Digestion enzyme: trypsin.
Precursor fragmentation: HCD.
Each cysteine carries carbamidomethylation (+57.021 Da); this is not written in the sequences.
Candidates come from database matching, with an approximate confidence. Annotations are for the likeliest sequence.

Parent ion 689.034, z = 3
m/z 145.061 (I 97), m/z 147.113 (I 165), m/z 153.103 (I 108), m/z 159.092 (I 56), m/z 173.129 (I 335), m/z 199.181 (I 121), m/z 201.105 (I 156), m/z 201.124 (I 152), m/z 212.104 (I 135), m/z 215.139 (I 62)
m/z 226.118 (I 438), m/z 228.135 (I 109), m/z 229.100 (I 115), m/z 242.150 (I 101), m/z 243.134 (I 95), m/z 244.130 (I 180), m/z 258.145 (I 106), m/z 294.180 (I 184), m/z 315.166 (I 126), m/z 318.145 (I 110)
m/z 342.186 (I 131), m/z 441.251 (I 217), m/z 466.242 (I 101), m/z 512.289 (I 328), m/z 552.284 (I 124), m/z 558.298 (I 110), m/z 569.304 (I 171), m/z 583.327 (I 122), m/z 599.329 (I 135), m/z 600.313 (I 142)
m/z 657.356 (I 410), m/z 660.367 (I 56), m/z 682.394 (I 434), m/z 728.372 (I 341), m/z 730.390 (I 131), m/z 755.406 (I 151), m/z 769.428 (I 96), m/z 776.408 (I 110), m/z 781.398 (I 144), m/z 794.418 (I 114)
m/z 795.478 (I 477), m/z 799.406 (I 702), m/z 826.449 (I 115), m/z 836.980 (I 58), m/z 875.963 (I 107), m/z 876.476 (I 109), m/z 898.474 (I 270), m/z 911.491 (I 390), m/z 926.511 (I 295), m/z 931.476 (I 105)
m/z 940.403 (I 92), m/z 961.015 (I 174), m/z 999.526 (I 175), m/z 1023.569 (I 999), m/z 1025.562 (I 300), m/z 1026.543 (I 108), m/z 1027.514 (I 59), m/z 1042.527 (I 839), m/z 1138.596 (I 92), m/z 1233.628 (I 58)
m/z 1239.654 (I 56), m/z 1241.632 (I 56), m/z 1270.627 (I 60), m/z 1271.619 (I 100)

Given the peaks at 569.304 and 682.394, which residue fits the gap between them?
The step is 113.090; leucine or isoleucine (L/I) has residue mass 113.084 and matches it.

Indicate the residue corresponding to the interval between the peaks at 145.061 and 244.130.
The residue matching the gap of 99.069 is valine (V), residue mass 99.068.

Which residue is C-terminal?
Lysine, K.

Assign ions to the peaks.
y1	147.113
y2	294.180
y3	441.251
y4	569.304
y5	682.394
y6	795.478
y7	926.511
y8	1023.569
y8++	512.289
y9	1138.596
y10	1239.654
y14++	875.963
y15++	911.491
y16++	961.015
b1	145.061
b2	244.130
b3	315.166
b5	599.329
b7	826.449
b9	1042.527
b11	1270.627
y4-NH3	552.284
b2-H2O	226.118
int. PM-CO	201.105
int. LN	228.135
int. PM	229.100
int. LQ	242.150
int. PML	342.186
int. PMLLQ	583.327

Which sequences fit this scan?
(carb)-TVAQRLNTDPMLLQFFK [99%]

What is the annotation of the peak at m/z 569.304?
The peak at m/z 569.304 comes from y4, that is, the last 4 residues (QFFK), charge 1+.

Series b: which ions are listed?
b1, b2, b3, b5, b7, b9 and b11.